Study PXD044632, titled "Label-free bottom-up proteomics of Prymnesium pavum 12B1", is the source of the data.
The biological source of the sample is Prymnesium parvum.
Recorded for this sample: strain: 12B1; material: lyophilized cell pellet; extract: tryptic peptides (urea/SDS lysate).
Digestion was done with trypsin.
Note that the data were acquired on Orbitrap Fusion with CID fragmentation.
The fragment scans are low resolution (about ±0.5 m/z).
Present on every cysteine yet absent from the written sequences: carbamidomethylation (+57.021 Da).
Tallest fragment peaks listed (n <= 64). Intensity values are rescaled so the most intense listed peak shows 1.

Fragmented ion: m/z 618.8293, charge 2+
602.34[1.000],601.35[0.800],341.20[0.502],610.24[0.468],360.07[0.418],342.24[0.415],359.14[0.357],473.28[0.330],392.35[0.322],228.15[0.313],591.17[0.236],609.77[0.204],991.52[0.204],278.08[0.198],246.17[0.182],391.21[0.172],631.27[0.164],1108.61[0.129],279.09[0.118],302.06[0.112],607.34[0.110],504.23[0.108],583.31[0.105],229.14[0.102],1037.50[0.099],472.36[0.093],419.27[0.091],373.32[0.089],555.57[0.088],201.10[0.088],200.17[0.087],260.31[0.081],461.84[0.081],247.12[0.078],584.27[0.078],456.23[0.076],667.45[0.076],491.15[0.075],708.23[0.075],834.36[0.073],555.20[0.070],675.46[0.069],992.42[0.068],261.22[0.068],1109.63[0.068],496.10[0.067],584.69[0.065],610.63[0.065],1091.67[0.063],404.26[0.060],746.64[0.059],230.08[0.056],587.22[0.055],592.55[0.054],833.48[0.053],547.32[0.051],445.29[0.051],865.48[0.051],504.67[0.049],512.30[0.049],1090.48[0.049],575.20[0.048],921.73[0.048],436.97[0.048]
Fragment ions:
precursor-H2O++: 610.24
b5-H2O: 473.28
y2-H2O: 228.15
b11: 991.52
y2: 246.17
y12: 1108.61
y11: 1037.50
b2: 200.17
y7: 675.46
b11 13C: 992.42
y12 13C: 1109.63
y12-NH3: 1091.67
b4: 404.26
y6-NH3: 587.22
y9: 833.48
Interpretation: KAGFSAAESAAVK
Estimated confidence: confident
Modified residues: none | Molecular formula: C54H89N15O18 | Theoretical neutral mass: 1235.6510 Da | Matched intensity: 23% | Bond coverage: 5 of 12 | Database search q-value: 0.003 | Protein's organism: Prymnesium parvum | Order not shown by the fragments: G3-F4, S5-A6, A7-A11, V12-K13